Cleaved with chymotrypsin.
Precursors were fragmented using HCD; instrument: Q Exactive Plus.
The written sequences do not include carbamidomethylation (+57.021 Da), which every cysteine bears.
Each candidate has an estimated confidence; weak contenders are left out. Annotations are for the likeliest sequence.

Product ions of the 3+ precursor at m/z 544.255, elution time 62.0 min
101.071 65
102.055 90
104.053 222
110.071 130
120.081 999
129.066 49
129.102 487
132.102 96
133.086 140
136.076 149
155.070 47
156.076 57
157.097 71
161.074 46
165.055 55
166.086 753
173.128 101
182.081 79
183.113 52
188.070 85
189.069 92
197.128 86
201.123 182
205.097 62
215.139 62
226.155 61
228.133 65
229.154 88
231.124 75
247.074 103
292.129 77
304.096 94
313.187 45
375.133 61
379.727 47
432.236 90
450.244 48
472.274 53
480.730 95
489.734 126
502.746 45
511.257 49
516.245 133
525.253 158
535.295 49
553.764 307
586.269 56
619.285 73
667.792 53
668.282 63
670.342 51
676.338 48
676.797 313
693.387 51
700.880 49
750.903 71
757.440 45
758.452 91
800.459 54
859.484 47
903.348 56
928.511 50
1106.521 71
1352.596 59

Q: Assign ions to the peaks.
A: y(1) at 166.086 | b(3) at 313.187 | b(3)^2+ at 157.097 | b(4) at 450.244 | b(6) at 676.338 | b(9)^2+ at 489.734 | b(10)^2+ at 525.253 | b(11) at 1106.521 | b(11)^2+ at 553.764 | b(12)^2+ at 619.285 | b(13) at 1352.596 | b(13)^2+ at 676.797 | b(4)-18 at 432.236 | b(9)-18^2+ at 480.730 | b(10)-18^2+ at 516.245 | b(13)-18^2+ at 667.792 | b(13)-17^2+ at 668.282 | int(AG-28) at 101.071 | int(AG) at 129.066 | int(GM-28) at 161.074 | int(GM) at 189.069 | int(PK) at 226.155 | int(MD) at 247.074 | int(GMD) at 304.096 | int(AGMD) at 375.133 | imm. E at 102.055 | imm. M at 104.053 | imm. H at 110.071 | imm. F at 120.081

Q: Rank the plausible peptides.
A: SPKHPESNTAGMDIF, probability 0.99

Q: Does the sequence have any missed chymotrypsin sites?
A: There are none.

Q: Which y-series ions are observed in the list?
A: y1.

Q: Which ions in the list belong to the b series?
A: b3, b4, b6, b9, b10, b11, b12 and b13.